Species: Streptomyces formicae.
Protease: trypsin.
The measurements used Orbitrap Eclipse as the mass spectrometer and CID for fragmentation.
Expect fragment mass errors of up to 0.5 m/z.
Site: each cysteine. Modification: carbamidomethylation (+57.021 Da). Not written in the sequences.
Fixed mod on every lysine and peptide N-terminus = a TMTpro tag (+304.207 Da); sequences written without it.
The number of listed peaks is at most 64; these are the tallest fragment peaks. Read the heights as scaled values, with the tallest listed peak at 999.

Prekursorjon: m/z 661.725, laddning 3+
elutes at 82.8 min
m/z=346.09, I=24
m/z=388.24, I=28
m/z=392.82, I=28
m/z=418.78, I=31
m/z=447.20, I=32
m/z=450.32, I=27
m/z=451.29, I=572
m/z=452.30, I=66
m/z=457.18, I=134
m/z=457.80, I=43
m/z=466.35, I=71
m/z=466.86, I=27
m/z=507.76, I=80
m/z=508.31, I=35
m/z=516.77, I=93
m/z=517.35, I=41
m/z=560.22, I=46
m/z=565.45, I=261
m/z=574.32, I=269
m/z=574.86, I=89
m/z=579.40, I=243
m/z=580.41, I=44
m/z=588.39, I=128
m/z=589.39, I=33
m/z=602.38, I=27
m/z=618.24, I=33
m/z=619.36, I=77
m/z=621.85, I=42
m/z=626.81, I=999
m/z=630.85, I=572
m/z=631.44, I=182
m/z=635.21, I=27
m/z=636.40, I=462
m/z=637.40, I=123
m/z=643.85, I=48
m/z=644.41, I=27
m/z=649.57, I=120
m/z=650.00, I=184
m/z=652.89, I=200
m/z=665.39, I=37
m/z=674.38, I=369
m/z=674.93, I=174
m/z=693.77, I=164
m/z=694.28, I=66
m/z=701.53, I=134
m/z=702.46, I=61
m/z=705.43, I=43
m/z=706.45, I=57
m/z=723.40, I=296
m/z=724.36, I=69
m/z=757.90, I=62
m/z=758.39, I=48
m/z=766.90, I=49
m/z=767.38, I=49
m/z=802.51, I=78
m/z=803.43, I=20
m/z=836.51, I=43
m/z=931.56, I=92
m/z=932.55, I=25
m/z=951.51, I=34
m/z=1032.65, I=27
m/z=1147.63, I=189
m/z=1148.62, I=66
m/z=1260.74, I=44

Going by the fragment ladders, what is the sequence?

Neutral precursor mass: 1982.153 Da, from m/z 661.725 at charge 3+.

y ladder, starting at 19.018 for water plus a proton, read from the C-terminus:
y1 451.29: +432.27 = K(+304.21)
y2 579.40: +128.11 = Q
y3 636.40: +57.00 = G
y4 723.40: +87.00 = S
y5 836.51: +113.11 = L/I
y6 951.51: +115.00 = D
From the final y ion to the full peptide (MH+): 1031.65 = an unassigned stretch

b series, N-terminal end first, starting from the mass of a proton (1.007):
b(n) 588.39: +587.38 = a gap (could be P + W, after taking off the terminal +304.21, in either order)
b(n) 701.53: +113.14 = L/I
b(n) 802.51: +100.98 = T
b(n) 931.56: +129.05 = E
b(n) 1032.65: +101.09 = T
b(n) 1147.63: +114.98 = D
b(n) 1260.74: +113.11 = L/I

Putting the steps together: [587.38]LTETDLSGQK. This is not a full sequence. Leu and Ile weigh the same, so both are written L.

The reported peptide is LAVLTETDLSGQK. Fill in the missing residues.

[+304.2071]-LAV accounts for the 587.38 gap (calc. 587.397).
The whole peptide comes to 1982.155 Da, against 1982.153 measured.

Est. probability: 99%
Peak identities:
m/z 418.78: y5^2
m/z 451.29: y1
m/z 452.30: y1 M+1
m/z 457.18: b6-18^2
m/z 466.35: b6^2
m/z 507.76: b7-18^2
m/z 516.77: b7^2
m/z 565.45: b8-18^2
m/z 574.32: b8^2
m/z 579.40: y2
m/z 580.41: y2 M+1
m/z 588.39: b3
m/z 589.39: b3 M+1
m/z 619.36: y3-17
m/z 621.85: b9-18^2
m/z 630.85: b9^2
m/z 636.40: y3
m/z 637.40: y3 M+1
m/z 665.39: b10-18^2
m/z 674.38: b10^2
m/z 701.53: b4
m/z 702.46: b4 M+1
m/z 705.43: y4-18
m/z 723.40: y4
m/z 724.36: y4 M+1
m/z 757.90: b12-18^2
m/z 766.90: b12^2
m/z 802.51: b5
m/z 803.43: b5 M+1
m/z 836.51: y5
m/z 931.56: b6
m/z 932.55: b6 M+1
m/z 951.51: y6
m/z 1032.65: b7
m/z 1147.63: b8
m/z 1148.62: b8 M+1
m/z 1260.74: b9